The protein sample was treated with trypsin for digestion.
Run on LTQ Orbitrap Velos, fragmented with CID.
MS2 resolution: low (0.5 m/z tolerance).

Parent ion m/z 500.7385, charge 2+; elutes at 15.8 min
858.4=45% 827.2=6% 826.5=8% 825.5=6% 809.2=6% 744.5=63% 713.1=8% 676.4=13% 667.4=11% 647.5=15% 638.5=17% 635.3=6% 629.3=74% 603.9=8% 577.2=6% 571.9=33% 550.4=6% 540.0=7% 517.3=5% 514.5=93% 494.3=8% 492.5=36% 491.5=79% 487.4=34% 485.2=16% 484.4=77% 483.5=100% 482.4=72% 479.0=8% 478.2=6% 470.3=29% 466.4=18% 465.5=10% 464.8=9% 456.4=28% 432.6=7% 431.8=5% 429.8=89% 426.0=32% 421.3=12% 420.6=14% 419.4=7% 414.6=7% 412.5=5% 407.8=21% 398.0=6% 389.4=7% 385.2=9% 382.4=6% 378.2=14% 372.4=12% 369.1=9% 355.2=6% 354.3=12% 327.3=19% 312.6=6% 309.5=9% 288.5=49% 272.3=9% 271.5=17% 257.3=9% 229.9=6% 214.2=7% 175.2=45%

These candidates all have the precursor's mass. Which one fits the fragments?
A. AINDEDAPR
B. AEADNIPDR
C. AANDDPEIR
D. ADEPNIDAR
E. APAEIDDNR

AANDDPEIR, option C.

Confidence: 0.99
Peaks accounted for: 175.2: y1, 257.3: b3, 288.5: y2, 354.3: b4-18, 372.4: b4, 429.8: y7^2, 465.5: y8^2, 470.3: b5-17, 487.4: b5, 491.5: precursor-18^2, 514.5: y4, 629.3: y5, 744.5: y6, 826.5: b8, 858.4: y7